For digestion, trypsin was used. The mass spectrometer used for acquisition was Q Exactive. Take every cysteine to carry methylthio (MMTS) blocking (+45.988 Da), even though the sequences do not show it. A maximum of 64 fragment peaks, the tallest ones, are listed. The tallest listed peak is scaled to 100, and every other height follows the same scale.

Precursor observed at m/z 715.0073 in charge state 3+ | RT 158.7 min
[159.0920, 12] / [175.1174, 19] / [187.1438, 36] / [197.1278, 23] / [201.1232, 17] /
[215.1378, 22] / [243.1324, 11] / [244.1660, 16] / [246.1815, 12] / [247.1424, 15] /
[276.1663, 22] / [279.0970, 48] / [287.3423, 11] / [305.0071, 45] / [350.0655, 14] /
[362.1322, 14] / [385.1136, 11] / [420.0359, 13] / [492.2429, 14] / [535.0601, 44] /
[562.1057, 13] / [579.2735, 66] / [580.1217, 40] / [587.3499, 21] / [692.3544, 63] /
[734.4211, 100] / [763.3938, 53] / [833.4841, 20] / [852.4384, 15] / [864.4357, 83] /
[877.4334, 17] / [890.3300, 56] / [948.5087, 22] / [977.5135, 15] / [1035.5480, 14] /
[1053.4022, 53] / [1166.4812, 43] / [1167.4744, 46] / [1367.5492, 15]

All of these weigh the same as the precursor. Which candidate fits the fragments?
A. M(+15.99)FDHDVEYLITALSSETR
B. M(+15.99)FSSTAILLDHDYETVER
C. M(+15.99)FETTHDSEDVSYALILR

Option A, M(+15.99)FDHDVEYLITALSSETR. The b and y ion matches total 11 for A, 1 for B and 1 for C.

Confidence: 99%
Fragment ions:
175.1174,y1
276.1663,y2
492.2429,y4
579.2735,y5
692.3544,y6
763.3938,y7
864.4357,y8
977.5135,y9
890.3300,b7
1053.4022,b8
1166.4812,b9
187.1438,int. IT-CO
197.1278,int. IT-H2O
201.1232,int. LS
215.1378,int. IT
1167.4744,b9 13C